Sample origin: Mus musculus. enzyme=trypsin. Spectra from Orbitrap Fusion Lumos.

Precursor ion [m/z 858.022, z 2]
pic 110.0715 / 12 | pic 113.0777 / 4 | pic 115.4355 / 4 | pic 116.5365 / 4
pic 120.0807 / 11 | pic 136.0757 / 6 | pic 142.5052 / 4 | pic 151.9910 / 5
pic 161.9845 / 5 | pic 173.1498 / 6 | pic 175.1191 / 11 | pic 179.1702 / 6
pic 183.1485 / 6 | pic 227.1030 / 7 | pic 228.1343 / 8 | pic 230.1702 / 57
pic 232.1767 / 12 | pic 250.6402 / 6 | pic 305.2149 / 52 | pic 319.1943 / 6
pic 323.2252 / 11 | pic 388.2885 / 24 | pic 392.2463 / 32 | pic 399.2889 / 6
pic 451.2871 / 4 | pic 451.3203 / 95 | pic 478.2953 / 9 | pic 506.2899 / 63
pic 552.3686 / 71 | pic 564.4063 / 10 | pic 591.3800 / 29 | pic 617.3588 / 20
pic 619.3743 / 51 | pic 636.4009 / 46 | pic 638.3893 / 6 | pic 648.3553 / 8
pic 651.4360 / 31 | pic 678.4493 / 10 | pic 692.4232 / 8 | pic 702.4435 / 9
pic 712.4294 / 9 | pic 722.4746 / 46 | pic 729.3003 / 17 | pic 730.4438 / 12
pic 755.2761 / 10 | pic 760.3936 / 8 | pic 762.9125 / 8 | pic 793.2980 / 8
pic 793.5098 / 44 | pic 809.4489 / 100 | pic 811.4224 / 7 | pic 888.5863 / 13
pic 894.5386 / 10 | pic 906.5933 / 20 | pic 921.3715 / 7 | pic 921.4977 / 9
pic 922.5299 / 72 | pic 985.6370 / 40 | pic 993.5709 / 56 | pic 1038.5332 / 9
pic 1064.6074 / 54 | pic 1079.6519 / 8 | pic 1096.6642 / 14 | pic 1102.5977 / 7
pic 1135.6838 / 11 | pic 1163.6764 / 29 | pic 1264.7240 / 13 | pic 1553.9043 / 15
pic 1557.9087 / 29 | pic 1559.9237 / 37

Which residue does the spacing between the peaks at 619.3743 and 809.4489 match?
The distance between the peaks is 190.0746, which fits the residue mass of tryptophan (W) with oxidation to kynurenine, 190.0742.

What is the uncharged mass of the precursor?
1714.029 Da, which is the difference m/z − 1.00728 multiplied by 2.

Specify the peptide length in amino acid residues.
Peptide length = 10 residues.

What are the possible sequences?
(tmtpro)-SNIW(kyn)LAAVTK(tmtpro) [90%]

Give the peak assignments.
y1 (451.32); y2 (552.37); y3 (651.44); y4 (722.47); y5 (793.51); y6 (906.59); y7 (1096.66); b1 (392.25); b2 (506.29); b3 (619.37); b4 (809.45); b5 (922.53); b6 (993.57); b7 (1064.61); b8 (1163.68); b9 (1264.72); y6-H2O (888.59); y7-NH3 (1079.65); a2 (478.30); a3 (591.38); a5 (894.54); a8 (1135.68); int(NI) (228.13); cleaved tag (305.21)

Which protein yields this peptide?
AP-2 complex subunit mu (Ap2m1, P84091), residues 61 to 70.

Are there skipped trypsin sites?
None were missed.

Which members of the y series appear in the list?
y1, y2, y3, y4, y5, y6 and y7.

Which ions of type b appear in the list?
b1, b2, b3, b4, b5, b6, b7, b8 and b9.